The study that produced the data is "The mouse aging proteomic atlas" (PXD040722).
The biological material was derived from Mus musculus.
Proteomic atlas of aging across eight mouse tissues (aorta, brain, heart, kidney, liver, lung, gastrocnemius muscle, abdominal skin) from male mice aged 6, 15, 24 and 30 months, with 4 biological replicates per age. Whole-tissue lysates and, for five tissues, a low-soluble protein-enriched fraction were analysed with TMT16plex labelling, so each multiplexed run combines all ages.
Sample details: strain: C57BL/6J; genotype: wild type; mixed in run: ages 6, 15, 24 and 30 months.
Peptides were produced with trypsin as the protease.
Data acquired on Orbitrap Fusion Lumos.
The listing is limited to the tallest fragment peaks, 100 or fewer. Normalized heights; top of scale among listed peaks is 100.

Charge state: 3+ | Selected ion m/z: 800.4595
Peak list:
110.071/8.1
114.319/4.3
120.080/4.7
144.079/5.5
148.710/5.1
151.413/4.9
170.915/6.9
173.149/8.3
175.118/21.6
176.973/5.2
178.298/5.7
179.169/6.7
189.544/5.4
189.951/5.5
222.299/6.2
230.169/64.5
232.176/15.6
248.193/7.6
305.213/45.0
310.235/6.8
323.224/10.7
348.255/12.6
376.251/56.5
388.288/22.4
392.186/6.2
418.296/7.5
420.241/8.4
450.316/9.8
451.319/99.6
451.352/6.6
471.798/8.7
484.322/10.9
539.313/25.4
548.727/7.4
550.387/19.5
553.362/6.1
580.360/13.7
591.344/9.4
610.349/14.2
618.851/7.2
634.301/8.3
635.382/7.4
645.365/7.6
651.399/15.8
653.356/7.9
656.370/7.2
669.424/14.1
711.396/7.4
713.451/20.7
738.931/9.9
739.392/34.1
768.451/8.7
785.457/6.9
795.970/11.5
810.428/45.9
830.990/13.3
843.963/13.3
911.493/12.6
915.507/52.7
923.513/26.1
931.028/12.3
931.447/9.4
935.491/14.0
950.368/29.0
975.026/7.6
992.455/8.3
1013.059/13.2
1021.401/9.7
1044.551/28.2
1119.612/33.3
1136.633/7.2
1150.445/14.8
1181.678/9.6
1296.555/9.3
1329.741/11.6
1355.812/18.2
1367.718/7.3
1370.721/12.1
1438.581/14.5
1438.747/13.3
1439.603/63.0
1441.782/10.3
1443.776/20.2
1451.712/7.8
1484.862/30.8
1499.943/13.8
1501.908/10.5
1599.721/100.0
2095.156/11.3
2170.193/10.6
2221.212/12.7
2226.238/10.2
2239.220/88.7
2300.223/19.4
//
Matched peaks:
intact tag: 305.213
a1: 348.255
b1: 376.251
y1: 451.319
b2: 539.313
y2: 550.387
b3: 610.349
a4: 711.396
y3: 713.451
y7^2: 738.931
b4: 739.392
b5: 810.428
y9^2: 830.990
b10^2: 843.963
y5: 915.507
b6: 923.513
y11^2: 931.028
b12^2: 975.026
y6: 1044.551
b7: 1355.812
b8: 1484.862
Ranking:
1. (+304.21)-AYAEALK(+304.21)EN(+0.98)SYVK(+304.21) (highly likely)
PTMs: a TMTpro tag on the N-terminus, a TMTpro tag on K7, deamidation on N9 and a TMTpro tag on K13
Elemental formula: C91[13C]21H178N18[15N]6O32
Precursor error: +0.0 ppm
Intensity explained: 36%
Backbone bonds with an ion: 11 of 12
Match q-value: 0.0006
Source protein: Tropomodulin-1 (Tmod1, P49813)
Taxon: Mus musculus
Observed mass: 2398.357 Da